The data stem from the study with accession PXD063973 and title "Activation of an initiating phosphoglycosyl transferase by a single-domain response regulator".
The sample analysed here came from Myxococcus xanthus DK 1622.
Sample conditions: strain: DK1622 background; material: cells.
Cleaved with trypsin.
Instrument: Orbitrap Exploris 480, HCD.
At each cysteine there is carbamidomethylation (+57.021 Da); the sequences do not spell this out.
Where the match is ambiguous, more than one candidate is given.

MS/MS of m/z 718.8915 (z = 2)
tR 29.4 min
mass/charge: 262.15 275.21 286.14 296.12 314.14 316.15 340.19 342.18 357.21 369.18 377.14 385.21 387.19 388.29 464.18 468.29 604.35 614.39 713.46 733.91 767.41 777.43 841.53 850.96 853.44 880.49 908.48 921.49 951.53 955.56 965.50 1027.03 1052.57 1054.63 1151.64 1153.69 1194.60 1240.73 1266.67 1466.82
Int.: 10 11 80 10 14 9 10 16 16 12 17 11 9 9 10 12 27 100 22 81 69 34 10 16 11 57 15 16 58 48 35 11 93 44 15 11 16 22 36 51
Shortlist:
  AVDVTALYTQISR | more likely than not
  AVDVTALYTQLSR | less likely
The I/L forms fit the peaks equally well.
Ion assignments, assuming the first: y2 = 262.15; b3 = 286.14; DVT internal = 316.15; a4 = 357.21; b4 = 385.21; DVTA internal = 387.19; y5 = 604.35; y6 = 767.41; y7 = 880.49; y8 = 951.53; y9 = 1052.57; y10 = 1151.64; y11 = 1266.67
Probably co-isolated: NLNDFSPESVVNQVPELKK, 3+, precursor 719.71. Ions: y2 = 275.21; b3 = 342.18; y3 = 388.29; y5 = 614.39; y6 = 713.46; y8 = 955.56; y9 = 1054.63; y10 = 1153.69; y11 = 1240.73; y13 = 1466.82